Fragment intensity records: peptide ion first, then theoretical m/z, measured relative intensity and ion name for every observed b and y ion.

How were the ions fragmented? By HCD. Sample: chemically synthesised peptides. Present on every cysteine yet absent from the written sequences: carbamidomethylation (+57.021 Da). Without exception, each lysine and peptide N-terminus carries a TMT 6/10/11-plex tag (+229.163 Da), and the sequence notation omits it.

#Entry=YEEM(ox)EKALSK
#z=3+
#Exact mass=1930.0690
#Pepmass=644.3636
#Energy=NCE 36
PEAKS
* 463.308 -> 100 "y2"
* 502.847 -> 94 "y5(2+)"
* 647.429 -> 72 "y4"
* 522.276 -> 71 "b2"
* 376.276 -> 67 "y1"
* 576.392 -> 66 "y3"
* 393.234 -> 61 "b1"
* 651.319 -> 58 "b3"
* 567.368 -> 44 "y6(2+)"
* 1555.808 -> 42 "b9"
* 778.408 -> 21 "b9(2+)"
* 678.349 -> 20 "b7(2+)"
* 769.929 -> 19 "y9(2+)"
* 734.892 -> 18 "b8(2+)"
* 705.407 -> 16 "y8(2+)"
* 640.886 -> 14 "y7(2+)"
* 642.831 -> 14 "b6(2+)"
* 927.397 -> 14 "b5"
* 1004.687 -> 9 "y5"
* 798.354 -> 6 "b4"

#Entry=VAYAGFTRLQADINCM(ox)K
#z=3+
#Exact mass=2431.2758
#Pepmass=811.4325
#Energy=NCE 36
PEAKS
* 761.914 -> 100 "b12(2+)"
* 329.239 -> 50 "b1"
* 376.276 -> 36 "y1"
* 400.276 -> 29 "b2"
* 838.466 -> 29 "b6"
* 563.339 -> 21 "b3"
* 634.376 -> 21 "b4"
* 691.398 -> 21 "b5"
* 548.311 -> 14 "b8(2+)"
* 875.478 -> 14 "b14(2+)"
* 910.469 -> 14 "y5"
* 1052.530 -> 14 "y16(2+)"
* 668.882 -> 7 "b10(2+)"
* 704.401 -> 7 "b11(2+)"
* 939.514 -> 7 "b7"
* 955.493 -> 7 "b15(2+)"
* 1522.822 -> 7 "b12"

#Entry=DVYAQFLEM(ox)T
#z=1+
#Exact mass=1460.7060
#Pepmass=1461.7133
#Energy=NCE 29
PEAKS
* 806.425 -> 100 "b5"
* 953.493 -> 91 "b6"
* 1195.620 -> 84 "b8"
* 1066.577 -> 75 "b7"
* 678.366 -> 54 "b4"
* 607.329 -> 50 "b3"
* 444.266 -> 30 "b2"
* 345.197 -> 19 "b1"
* 1342.655 -> 17 "b9"
* 267.101 -> 3 "y2"
* 509.228 -> 3 "y4"
* 396.144 -> 2 "y3"
* 656.296 -> 2 "y5"
* 784.355 -> 2 "y6"
* 1018.455 -> 2 "y8"
* 855.392 -> 1 "y7"